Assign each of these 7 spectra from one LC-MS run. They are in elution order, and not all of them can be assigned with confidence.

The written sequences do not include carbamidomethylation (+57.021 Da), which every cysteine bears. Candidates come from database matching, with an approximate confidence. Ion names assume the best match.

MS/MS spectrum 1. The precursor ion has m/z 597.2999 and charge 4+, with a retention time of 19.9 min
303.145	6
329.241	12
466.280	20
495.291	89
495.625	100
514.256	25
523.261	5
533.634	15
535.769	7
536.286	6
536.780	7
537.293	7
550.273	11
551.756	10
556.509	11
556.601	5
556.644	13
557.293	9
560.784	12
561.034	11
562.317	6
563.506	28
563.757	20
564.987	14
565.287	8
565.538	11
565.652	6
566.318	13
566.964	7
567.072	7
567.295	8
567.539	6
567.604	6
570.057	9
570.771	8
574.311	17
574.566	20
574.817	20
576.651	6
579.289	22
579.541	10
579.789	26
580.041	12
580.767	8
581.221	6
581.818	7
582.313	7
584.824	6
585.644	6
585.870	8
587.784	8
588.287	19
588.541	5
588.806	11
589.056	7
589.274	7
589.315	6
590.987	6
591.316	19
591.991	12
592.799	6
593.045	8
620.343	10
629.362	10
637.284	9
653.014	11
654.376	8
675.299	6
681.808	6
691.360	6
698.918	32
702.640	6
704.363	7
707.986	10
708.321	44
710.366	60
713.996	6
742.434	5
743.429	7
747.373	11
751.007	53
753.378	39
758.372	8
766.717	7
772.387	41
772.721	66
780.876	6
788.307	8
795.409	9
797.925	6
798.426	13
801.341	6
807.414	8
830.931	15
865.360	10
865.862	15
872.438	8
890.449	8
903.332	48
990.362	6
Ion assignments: 329.241 -> y5++, 585.870 -> y9++, 698.918 -> y11++ +PE, 466.280 -> y11+++, 742.434 -> y12++ +S, 495.291 -> y12+++, 533.634 -> y13+++ +D, 653.014 -> y16+++ +DKD, 691.360 -> y17+++ +D, 710.366 -> y18+++ +G, 753.378 -> y19+++ +E, 565.287 -> y19++++, 772.387 -> y20+++ +G, 579.541 -> y20++++, 788.307 -> b8, 903.332 -> b9 +D, 990.362 -> b10 +S, 865.360 -> b16++, 592.799 -> precursor-H2O++++, 593.045 -> precursor-NH3++++, 495.625 -> y12+++ isotope, 565.538 -> y19++++ isotope, 579.789 -> y20++++ isotope, 580.041 -> y20++++ 2nd isotope, 772.721 -> y20+++ isotope, 865.862 -> b16++ isotope
Possible sequences:
  AGEGDDKDDSPEVREEKRKLL [confident]
Theoretical neutral mass: 2385.1772 Da | Order taken from the database: D6-D8, P11-E12, V13-E16, K17-L21

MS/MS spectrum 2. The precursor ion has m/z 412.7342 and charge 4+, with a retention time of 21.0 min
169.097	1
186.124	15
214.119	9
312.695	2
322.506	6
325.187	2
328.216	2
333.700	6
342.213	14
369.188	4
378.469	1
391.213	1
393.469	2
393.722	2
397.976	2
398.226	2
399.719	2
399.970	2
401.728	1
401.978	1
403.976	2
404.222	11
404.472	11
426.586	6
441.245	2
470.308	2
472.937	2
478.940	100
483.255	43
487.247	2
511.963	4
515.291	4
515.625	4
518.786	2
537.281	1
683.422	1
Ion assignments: 391.213 -> y8++, 483.255 -> y10++ +PS, 322.506 -> y10+++, 441.245 -> y13+++ +RVT, 478.940 -> y14+++ +L, 511.963 -> y15+++ +V, 214.119 -> b2 +NV, 683.422 -> b6, 342.213 -> b6++, 333.700 -> b6-NH3++, 186.124 -> a2, 470.308 -> LRVT internal
Possible sequences:
  NVLRVTPSGSSAKKGF [probable]
Theoretical neutral mass: 1646.9104 Da | Order taken from the database: R4-T6, P7-S8, G9-F16

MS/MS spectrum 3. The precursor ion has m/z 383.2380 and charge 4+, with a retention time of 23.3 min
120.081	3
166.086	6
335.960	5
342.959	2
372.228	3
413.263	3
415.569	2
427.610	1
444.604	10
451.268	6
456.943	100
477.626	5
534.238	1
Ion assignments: 166.086 -> y1 +F, 444.604 -> y11+++, 477.626 -> y12+++ +V, 120.081 -> Imm-F
Possible sequences:
  VVFPRNVKKPKAF [probable]
Theoretical neutral mass: 1528.9242 Da | Order taken from the database: F3-A12

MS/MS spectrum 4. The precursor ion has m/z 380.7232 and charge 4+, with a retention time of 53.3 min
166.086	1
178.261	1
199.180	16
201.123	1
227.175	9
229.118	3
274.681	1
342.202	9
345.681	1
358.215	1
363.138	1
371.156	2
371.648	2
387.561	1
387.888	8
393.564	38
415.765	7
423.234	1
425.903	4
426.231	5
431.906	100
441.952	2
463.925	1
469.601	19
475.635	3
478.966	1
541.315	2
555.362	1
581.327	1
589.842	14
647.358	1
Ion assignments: 166.086 -> y1 +F, 274.681 -> y4++ +IRL, 415.765 -> y7++ +PGK, 541.315 -> y9++ +NH, 589.842 -> y10++ +P, 393.564 -> y10+++, 647.358 -> y11++ +D, 431.906 -> y11+++, 469.601 -> y12+++ +L, 227.175 -> b2 +LL, 342.202 -> b3 +D, 345.681 -> b6++ +PNH, 581.327 -> y10-NH3++, 199.180 -> a2, 201.123 -> LD-CO internal, 229.118 -> LD internal
Possible sequences:
  LLDPNHPGKIRLF [confident]
Theoretical neutral mass: 1518.8671 Da | Order taken from the database: N5-H6, P7-K9, I10-L12

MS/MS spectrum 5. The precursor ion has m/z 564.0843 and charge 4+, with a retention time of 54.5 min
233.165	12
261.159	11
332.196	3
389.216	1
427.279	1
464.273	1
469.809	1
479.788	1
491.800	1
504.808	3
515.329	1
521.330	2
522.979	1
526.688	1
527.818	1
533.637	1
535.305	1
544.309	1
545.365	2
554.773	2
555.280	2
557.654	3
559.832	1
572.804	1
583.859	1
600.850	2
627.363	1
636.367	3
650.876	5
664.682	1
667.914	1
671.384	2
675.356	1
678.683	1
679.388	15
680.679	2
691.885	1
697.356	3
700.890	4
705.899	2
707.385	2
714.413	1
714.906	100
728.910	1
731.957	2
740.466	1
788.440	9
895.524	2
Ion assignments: 479.788 -> y10++, 544.309 -> y11++ +E, 600.850 -> y12++ +I, 636.367 -> y13++ +A, 700.890 -> y14++ +E, 671.384 -> y20+++, 740.466 -> b7, 427.279 -> b8++ +L, 491.800 -> b9++ +E, 583.859 -> b11++ +AI, 535.305 -> y11-H2O++, 627.363 -> y13-H2O++, 691.885 -> y14-H2O++, 559.832 -> precursor-NH3++++
Possible sequences:
  IKKVGDVLEAIEGGADKAKIAK [probable]
Theoretical neutral mass: 2252.3104 Da | Order taken from the database: I1-K2, K3-V7, G13-K22

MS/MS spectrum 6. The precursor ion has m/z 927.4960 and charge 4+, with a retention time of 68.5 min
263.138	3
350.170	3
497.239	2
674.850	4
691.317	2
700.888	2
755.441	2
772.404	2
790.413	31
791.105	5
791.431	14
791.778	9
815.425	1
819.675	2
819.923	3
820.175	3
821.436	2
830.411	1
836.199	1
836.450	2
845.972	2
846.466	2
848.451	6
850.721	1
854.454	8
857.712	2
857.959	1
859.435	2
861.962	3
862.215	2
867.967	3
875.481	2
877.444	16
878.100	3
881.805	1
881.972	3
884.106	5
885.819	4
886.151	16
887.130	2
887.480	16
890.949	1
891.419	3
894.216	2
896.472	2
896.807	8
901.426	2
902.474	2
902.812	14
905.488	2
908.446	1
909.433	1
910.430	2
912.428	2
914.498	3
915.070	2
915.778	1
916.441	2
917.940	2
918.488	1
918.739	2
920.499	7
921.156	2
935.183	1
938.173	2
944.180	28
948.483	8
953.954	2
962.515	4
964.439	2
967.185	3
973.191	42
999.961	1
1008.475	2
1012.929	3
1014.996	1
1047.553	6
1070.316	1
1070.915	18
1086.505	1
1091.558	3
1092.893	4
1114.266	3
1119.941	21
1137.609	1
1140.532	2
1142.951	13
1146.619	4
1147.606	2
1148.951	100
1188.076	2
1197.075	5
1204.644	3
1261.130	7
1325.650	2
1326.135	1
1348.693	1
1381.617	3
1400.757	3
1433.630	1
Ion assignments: 263.138 -> y2 +PF, 350.170 -> y3 +S, 497.239 -> y4 +F, 790.413 -> y7 +PPV, 877.444 -> y8 +S, 948.483 -> y9 +A, 1047.553 -> y10 +V, 1146.619 -> y11 +V, 867.967 -> b17++, 821.436 -> b24+++, 854.454 -> b25+++ +V, 887.480 -> b26+++ +V, 920.499 -> b27+++ +V, 944.180 -> b28+++ +A, 973.191 -> b29+++ +S, 1070.915 -> b32+++ +PPV, 1119.941 -> b33+++ +F, 1148.951 -> b34+++ +S, 772.404 -> y7-H2O, 859.435 -> y8-H2O
Possible sequences:
  SARKAPAPSRNVQTQAAPTVNNTTVVVASPPVFSPF [probable]
Theoretical neutral mass: 3705.9591 Da | Order taken from the database: S1-A17, P18-T24, P30-V32, P35-F36

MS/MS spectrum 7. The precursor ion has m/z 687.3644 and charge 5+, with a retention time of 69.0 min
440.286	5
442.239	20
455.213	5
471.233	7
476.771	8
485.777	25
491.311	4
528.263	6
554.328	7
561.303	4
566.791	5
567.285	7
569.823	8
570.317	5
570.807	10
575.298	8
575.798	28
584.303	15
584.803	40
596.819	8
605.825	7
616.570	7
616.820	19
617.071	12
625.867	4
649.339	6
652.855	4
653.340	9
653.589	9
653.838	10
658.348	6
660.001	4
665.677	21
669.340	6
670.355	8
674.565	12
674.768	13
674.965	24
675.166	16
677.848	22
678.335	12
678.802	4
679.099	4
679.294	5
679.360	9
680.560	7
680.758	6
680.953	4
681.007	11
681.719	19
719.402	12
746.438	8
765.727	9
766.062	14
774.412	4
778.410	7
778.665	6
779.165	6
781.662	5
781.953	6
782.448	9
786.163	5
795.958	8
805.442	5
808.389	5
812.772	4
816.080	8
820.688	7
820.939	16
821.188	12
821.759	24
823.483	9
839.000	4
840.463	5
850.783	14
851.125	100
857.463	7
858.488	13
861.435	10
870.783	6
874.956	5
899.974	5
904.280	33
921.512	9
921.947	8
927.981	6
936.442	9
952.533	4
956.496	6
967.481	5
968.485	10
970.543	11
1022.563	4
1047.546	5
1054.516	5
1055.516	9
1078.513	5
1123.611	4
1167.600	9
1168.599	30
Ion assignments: 442.239 -> y7++, 605.825 -> y10++ +VLD, 808.389 -> y13++ +EEM(ox), 921.947 -> y15++ +NL, 765.727 -> y19+++, 821.759 -> y21+++ +PA, 870.783 -> y22+++ +F, 823.483 -> b9, 970.543 -> b10 +F, 485.777 -> b10++, 569.823 -> b12++ +PA, 795.958 -> b16++, 850.783 -> b24+++, 596.819 -> y10-H2O++, 952.533 -> b10-H2O, 476.771 -> b10-H2O++, 561.303 -> b12-NH3++, 674.565 -> precursor-CH4SO^5, 674.768 -> precursor-CH4SO^5 isotope, 674.965 -> precursor-CH4SO^5 2nd isotope, 675.166 -> precursor-CH4SO^5 3rd isotope, 766.062 -> y19+++ isotope
Possible sequences:
  GPGLNKAGKFPAPINKNLEEM(ox)VLDTKCSIKF [possible]

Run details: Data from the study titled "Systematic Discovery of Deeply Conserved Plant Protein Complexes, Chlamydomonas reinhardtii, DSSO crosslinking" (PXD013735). The sample material stems from Chlamydomonas reinhardtii. Conditions of this sample: run type: fraction series; strain: UTEX 90; material: whole-cell native extract; treatment: DSSO crosslinking (0.5 mM, 1 hour); extract: size exclusion chromatography fraction of native extract; fraction: SEC fraction 6. The protease used was chymotrypsin. The spectra come from Orbitrap Fusion Lumos, and fragmentation was by CID.